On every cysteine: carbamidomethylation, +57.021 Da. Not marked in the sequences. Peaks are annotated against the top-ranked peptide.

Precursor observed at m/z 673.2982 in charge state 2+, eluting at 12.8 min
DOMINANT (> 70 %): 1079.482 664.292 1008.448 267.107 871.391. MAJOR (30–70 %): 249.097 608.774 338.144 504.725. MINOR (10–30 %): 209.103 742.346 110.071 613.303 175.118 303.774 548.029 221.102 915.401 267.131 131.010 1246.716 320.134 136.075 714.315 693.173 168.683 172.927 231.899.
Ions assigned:
* 175.118 = y1 +R
* 613.303 = y4 +QYF
* 742.346 = y5 +E
* 871.391 = y6 +E
* 1008.448 = y7 +H
* 504.725 = y7++
* 1079.482 = y8 +A
* 608.774 = y9++ +H
* 267.107 = b2 +EH
* 338.144 = b3 +A
* 249.097 = b2-H2O
* 320.134 = b3-H2O
* 664.292 = p-H2O++
* 209.103 = internal HA
* 110.071 = H immonium
* 136.075 = Y immonium
Matches:
1) EHAHEEQYFR | 0.99
PTMs: none
Monoisotopic mass: 1344.5847 Da
Error: -2.1 ppm
Cleavages seen: 7 of 9
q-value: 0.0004
From protein: ATP synthase F1 subunit epsilon (LOC116298165, A0A6P8I3I4)
Location: 61-70
Precursor neutral mass: 1344.582 Da
Peptide ends: one end was not made by the enzyme
Order not shown by the fragments: Q7-F9

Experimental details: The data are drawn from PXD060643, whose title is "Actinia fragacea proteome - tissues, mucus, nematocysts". The specimen is from Actinia fragacea. Conditions of this sample: extract: SDT buffer protein extract, trypsin digest. Proteins were digested with trypsin. The data come from Q Exactive HF.